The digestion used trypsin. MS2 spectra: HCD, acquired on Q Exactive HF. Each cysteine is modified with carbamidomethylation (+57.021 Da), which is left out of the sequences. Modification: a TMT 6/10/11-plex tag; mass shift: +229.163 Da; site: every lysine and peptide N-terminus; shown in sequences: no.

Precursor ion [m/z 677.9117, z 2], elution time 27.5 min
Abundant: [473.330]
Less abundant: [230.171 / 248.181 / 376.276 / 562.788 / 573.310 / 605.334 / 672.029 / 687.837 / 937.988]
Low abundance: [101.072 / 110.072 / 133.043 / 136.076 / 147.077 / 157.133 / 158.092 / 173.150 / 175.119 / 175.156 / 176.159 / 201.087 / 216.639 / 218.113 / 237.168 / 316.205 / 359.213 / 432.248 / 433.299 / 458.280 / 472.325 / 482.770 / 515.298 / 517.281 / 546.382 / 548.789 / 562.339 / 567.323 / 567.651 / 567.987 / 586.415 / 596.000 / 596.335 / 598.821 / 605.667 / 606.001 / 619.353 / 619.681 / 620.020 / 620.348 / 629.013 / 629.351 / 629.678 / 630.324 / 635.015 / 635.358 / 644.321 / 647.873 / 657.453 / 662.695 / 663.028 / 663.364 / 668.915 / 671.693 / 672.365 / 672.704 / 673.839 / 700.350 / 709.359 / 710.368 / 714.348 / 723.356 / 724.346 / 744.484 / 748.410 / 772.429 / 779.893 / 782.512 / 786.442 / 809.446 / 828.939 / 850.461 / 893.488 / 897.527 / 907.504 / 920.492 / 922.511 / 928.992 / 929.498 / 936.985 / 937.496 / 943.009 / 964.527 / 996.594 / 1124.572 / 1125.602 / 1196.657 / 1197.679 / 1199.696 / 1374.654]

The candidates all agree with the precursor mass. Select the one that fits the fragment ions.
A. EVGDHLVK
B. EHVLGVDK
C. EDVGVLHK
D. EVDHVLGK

EVDHVLGK, candidate D.

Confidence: 99%
Identified fragments:
- y1, 376.276
- y2, 433.299
- y3, 546.382
- y5, 782.512
- y6, 897.527
- y7, 996.594
- b1, 359.213
- b2, 458.280
- b3, 573.310
- b4, 710.368
- b5, 809.446
- b6, 922.511
- prec-H2O^2, 668.915
- H immonium, 110.072
- tag ion, 230.171